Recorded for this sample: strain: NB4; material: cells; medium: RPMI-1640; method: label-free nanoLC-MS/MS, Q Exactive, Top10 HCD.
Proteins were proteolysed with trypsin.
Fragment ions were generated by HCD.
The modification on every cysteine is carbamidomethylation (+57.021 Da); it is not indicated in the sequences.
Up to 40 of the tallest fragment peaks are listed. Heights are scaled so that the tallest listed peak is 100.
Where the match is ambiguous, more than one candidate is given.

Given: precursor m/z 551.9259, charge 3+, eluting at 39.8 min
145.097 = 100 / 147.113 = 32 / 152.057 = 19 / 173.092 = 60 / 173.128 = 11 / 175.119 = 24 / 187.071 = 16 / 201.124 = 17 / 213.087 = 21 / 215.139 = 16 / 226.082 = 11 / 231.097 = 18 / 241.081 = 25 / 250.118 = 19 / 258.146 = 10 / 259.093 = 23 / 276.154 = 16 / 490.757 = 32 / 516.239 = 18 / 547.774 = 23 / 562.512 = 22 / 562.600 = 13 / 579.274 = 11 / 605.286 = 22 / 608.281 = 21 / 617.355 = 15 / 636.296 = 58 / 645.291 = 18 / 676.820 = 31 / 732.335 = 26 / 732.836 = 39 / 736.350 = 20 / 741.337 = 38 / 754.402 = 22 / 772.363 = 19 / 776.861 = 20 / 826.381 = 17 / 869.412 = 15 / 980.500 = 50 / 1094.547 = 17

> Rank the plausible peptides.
{"TAEEENPEHVEIQ(+0.98)K": 0.99}

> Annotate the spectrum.
a2+ = 145.097, y1+ = 147.113, b2+ = 173.092, int(EE-CO) = 231.097, int(EE-H2O) = 241.081, y2-H2O+ = 258.146, int(EE) = 259.093, y2+ = 276.154, y8++ = 490.757, y9++ = 547.774, y5+ = 617.355, y11++ = 676.820, y12-H2O++ = 732.335, y12-NH3++ = 732.836, y12++ = 741.337, y6+ = 754.402, y13++ = 776.861, y8+ = 980.500, y9+ = 1094.547